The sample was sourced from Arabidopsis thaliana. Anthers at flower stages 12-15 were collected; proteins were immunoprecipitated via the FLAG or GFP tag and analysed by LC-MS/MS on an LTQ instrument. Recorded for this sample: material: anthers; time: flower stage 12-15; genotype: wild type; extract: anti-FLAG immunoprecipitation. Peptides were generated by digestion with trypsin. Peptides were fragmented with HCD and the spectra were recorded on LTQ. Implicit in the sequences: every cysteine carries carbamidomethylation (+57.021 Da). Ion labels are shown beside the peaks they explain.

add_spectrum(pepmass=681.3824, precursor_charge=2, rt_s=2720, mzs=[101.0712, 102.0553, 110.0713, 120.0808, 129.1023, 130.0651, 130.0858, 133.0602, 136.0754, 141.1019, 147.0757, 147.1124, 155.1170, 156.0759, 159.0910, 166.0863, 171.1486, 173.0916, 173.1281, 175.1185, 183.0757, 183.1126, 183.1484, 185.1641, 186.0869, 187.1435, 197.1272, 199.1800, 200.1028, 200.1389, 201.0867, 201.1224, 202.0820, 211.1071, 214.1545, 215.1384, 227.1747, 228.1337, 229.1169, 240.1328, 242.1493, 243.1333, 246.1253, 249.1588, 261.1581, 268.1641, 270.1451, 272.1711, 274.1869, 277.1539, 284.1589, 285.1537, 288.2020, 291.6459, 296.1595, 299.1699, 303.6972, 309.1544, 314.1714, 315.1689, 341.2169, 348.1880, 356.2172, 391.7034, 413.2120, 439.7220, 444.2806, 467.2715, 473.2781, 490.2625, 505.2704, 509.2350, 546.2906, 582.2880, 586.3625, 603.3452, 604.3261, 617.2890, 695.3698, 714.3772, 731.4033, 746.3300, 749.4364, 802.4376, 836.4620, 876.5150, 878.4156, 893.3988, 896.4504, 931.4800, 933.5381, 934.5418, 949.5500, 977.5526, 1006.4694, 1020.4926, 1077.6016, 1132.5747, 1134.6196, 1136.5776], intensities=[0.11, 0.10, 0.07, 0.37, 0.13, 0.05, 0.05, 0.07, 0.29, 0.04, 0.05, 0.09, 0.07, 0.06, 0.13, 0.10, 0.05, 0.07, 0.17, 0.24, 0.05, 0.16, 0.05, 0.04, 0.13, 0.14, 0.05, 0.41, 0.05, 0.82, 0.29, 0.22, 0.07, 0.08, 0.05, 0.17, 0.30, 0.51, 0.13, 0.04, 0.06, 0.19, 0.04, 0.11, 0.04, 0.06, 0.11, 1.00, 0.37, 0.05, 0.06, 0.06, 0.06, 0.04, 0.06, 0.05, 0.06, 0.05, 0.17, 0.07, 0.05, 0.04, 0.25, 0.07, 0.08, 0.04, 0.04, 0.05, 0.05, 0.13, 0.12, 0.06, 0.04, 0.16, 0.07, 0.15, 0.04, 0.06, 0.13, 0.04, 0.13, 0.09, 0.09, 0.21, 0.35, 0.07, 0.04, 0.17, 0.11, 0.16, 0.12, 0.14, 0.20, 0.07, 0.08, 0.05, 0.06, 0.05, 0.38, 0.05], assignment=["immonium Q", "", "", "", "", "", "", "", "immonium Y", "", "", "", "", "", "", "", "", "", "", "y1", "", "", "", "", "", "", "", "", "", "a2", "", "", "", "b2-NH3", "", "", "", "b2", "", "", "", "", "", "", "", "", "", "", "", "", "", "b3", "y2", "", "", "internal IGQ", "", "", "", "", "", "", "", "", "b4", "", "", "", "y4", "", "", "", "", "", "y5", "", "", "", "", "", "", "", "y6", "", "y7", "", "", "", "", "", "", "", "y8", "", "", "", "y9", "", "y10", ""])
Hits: {"NIGQISYLNALR": "99%"}
Formula: C60H100N18O18 | Monoisotopic mass: 1360.7463 Da | Precursor error: +2.9 ppm | Explained intensity: 27% | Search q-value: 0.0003 | Measured neutral mass: 1360.750 Da | Specificity: one end was not made by the enzyme | Order taken from the database: N1-I2, N9-A10